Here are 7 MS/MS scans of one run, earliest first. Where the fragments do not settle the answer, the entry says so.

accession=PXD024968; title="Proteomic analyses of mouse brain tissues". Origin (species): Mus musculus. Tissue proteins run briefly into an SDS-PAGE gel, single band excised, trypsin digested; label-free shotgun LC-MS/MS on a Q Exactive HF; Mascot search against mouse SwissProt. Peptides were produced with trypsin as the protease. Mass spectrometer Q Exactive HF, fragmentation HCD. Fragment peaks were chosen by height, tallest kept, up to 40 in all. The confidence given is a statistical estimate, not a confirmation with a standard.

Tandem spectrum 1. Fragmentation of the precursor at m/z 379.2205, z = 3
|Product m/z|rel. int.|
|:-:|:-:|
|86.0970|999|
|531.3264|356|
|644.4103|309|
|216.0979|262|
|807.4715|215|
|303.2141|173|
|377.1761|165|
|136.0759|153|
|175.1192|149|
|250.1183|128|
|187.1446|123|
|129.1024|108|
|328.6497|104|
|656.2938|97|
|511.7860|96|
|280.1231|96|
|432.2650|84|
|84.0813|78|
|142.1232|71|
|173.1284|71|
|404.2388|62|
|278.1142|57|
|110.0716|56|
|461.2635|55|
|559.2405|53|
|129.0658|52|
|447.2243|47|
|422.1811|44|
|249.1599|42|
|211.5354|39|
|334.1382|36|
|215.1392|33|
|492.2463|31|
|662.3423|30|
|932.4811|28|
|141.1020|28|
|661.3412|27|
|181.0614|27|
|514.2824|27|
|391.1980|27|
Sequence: ITNYIVEKR - 99%
Elemental formula: C51H86N14O15 | Calculated mass: 1134.6397 Da | Error: -0.0 ppm | Precursor neutral mass: 1134.640 Da | Order not shown by the fragments: V6-E7
Ions assigned:
imm(K-NH3)	84.0813
imm(L/I)	86.0970
imm(Y)	136.0759
y1	175.1192
a2	187.1446
b2	215.1392
int TN	216.0979
int NY-CO	250.1183
int NY	278.1142
y2	303.2141
int NYI	391.1980
y6^2	404.2388
y7^2	461.2635
b4	492.2463
y8^2	511.7860
y4	531.3264
y5	644.4103
y6	807.4715

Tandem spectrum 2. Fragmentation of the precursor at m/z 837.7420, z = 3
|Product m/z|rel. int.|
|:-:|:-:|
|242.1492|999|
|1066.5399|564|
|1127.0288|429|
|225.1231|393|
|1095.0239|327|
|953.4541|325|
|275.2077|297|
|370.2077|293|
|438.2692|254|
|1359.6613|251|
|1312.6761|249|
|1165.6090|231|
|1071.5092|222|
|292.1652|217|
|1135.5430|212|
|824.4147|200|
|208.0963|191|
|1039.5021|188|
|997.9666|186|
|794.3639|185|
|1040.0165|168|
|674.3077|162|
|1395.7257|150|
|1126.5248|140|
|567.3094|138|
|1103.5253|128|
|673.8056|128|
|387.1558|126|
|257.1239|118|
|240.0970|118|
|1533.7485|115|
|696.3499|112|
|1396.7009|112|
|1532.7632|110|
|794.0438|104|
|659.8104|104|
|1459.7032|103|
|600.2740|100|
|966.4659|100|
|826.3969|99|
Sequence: LQQFFNHHM[Oxidation]FVLEQEEYKK - 99%
Elemental formula: C116H167N29O32S | Calculated mass: 2510.2053 Da | Error: -0.4 ppm | Precursor neutral mass: 2510.204 Da | Order not shown by the fragments: L1-Q2, F5-H8
Ions assigned:
b2-NH3	225.1231
b2	242.1492
int QQ	257.1239
y2	275.2077
int YK	292.1652
b3	370.2077
y3	438.2692
y4	567.3094
b9^2	600.2740
b10^2	673.8056
b10^2 isotope	674.3077
y5	696.3499
y6	824.4147
y7	953.4541
y15^2	997.9666
y16-CH4SO^2	1039.5021
y8	1066.5399
y16^2	1071.5092
y17-H2O^2	1126.5248
y17-NH3^2	1127.0288
y17^2	1135.5430
y9	1165.6090
y10	1312.6761
y11	1459.7032
y12-CH4SO	1532.7632

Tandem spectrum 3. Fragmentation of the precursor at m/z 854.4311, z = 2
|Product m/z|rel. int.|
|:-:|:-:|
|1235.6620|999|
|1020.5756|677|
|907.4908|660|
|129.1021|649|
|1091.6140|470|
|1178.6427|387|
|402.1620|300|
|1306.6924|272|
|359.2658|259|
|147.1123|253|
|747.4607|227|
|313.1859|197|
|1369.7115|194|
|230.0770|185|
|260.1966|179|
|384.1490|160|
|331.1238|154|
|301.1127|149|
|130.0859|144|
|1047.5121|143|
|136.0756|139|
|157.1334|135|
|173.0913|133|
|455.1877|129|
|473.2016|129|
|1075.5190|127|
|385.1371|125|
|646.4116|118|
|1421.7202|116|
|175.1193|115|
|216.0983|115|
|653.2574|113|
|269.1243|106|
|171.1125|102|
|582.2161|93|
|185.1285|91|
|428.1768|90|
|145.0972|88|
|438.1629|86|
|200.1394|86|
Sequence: ATNDAGSALC[Carbamidomethyl]TSSIVIK - 99%
Elemental formula: C70H122N20O27S | Calculated mass: 1706.8509 Da | Error: -1.9 ppm | Precursor neutral mass: 1706.848 Da | Order not shown by the fragments: A1-T2, S12-I14
Ions assigned:
y1-H2O	129.1021
y1-NH3	130.0859
a2	145.0972
y1	147.1123
int AL-CO	157.1334
b2	173.0913
int AL	185.1285
int TN	216.0983
int ND	230.0770
y2	260.1966
b3-H2O	269.1243
int NDA	301.1127
int TND	331.1238
y3	359.2658
b4-H2O	384.1490
b4-NH3	385.1371
b4	402.1620
b5-H2O	455.1877
b5	473.2016
y6	646.4116
y7	747.4607
y8	907.4908
y9	1020.5756
y10	1091.6140
y11	1178.6427
y12	1235.6620
y13	1306.6924
y14	1421.7202

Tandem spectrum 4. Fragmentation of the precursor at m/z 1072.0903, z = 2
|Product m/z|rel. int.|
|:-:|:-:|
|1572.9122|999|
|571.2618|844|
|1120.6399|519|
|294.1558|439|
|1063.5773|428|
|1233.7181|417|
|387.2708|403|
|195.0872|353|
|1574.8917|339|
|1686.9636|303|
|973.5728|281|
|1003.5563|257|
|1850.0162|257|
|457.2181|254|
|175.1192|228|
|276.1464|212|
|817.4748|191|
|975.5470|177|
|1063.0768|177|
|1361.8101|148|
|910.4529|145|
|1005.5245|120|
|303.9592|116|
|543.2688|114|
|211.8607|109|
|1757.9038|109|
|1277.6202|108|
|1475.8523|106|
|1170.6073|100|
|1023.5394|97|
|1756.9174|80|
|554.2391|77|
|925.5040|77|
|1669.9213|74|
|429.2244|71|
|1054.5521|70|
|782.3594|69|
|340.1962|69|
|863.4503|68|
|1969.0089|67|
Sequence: HGVYNPNKIFGVTTLDIVR - 99%
Elemental formula: C98H155N27O27 | Calculated mass: 2142.1586 Da | Error: +3.5 ppm | Precursor neutral mass: 2142.166 Da | Order not shown by the fragments: G11-V12, T13-D16, I17-V18
Ions assigned:
y1	175.1192
b2	195.0872
b3-H2O	276.1464
b3	294.1558
int PNK	340.1962
y3	387.2708
a4	429.2244
b4	457.2181
a5	543.2688
b5-NH3	554.2391
b5	571.2618
b7	782.3594
y7	817.4748
b8	910.4529
y16^2	925.5040
y9	973.5728
y18^2	1003.5563
b9-H2O	1005.5245
b9	1023.5394
prec-H2O^2	1063.0768
prec-NH3^2	1063.5773
y10	1120.6399
b10	1170.6073
y11	1233.7181
y12	1361.8101
y13	1475.8523
y14	1572.9122
y15-NH3	1669.9213
y15	1686.9636
b16	1756.9174
y16	1850.0162

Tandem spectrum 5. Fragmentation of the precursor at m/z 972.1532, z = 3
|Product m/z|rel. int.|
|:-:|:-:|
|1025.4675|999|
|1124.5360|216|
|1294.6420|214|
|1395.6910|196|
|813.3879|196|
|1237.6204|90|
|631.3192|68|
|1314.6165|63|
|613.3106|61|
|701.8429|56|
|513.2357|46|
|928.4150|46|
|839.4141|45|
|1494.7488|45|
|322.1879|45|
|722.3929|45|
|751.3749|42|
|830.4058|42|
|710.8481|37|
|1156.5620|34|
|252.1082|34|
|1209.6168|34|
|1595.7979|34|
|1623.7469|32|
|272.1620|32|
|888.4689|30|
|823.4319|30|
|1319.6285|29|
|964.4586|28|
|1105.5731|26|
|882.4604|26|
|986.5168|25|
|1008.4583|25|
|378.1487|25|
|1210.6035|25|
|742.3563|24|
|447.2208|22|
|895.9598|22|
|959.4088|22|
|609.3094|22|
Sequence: HNKTQITTTMYTVTGLVPDAEYQFR - 99%
Elemental formula: C129H200N34O41S | Calculated mass: 2913.4331 Da | Error: +1.6 ppm | Precursor neutral mass: 2913.438 Da | Order not shown by the fragments: H1-N2, K3-Q5, T8-M10, Y22-Q23, F24-R25
Ions assigned:
b2	252.1082
int TGL	272.1620
y2	322.1879
y8^2	513.2357
b5	609.3094
y4	613.3106
b12-H2O^2	701.8429
b12^2	710.8481
b6	722.3929
y5	742.3563
b13-H2O^2	751.3749
y6	813.3879
b7	823.4319
b15-H2O^2	830.4058
b15^2	839.4141
b16^2	895.9598
y7	928.4150
y8	1025.4675
y9	1124.5360
b10	1156.5620
y10	1237.6204
y11	1294.6420
b11	1319.6285
y12	1395.6910
y13	1494.7488
y14	1595.7979

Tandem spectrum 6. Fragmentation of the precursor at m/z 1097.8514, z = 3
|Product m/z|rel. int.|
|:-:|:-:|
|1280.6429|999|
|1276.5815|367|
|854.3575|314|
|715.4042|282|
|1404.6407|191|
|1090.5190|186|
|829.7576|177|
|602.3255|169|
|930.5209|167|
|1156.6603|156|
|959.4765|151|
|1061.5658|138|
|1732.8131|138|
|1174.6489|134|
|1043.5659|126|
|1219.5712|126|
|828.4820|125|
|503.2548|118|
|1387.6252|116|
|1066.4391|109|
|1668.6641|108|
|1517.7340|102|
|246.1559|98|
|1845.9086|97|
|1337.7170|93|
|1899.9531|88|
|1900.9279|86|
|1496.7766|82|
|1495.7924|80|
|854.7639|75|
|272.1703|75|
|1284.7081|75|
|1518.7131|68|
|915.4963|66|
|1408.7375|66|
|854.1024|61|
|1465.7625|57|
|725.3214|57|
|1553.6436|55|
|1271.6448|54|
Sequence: [Gln->pyro-Glu]-QREEQAEPDGTEEADKSAYLMGLNSADLLK - 90%
Elemental formula: C138H219N37O54S | Calculated mass: 3290.5249 Da | Error: +2.3 ppm | Precursor neutral mass: 3290.532 Da | Order not shown by the fragments: Q1-A6, P8-D9, G10-A14, G22-K30
Ions assigned:
b6	725.3214
b7	854.3575
y9	930.5209
y10-H2O	1043.5659
y10	1061.5658
b9	1066.4391
y11-H2O	1156.6603
y11	1174.6489
y23^2	1219.5712
y12	1337.7170
y13	1408.7375
y14	1495.7924
b14	1553.6436
b15	1668.6641

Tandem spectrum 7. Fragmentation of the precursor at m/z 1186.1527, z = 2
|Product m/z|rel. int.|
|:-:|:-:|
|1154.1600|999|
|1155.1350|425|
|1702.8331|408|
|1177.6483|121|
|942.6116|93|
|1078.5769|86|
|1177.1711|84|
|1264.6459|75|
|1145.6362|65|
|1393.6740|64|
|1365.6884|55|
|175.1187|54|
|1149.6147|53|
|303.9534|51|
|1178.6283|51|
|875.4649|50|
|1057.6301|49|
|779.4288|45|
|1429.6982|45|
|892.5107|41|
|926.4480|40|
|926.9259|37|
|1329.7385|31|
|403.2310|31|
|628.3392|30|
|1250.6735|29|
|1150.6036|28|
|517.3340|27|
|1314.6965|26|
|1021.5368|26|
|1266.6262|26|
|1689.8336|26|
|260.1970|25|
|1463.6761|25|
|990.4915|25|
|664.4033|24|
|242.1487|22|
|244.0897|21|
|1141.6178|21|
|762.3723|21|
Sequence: AGLLGLLEEM[Oxidation]RDDKLAQLITR - 60%; or something else - 40%
Precursor neutral mass: 2370.291 Da
Ions assigned:
y1	175.1187
b3	242.1487
y8	942.6116
y9	1057.6301
y20-H2O^2	1141.6178
prec-CH4SO^2	1154.1600
prec-H2O^2	1177.1711
prec-NH3^2	1177.6483
b12-CH4SO	1250.6735
b12	1314.6965
b13	1429.6982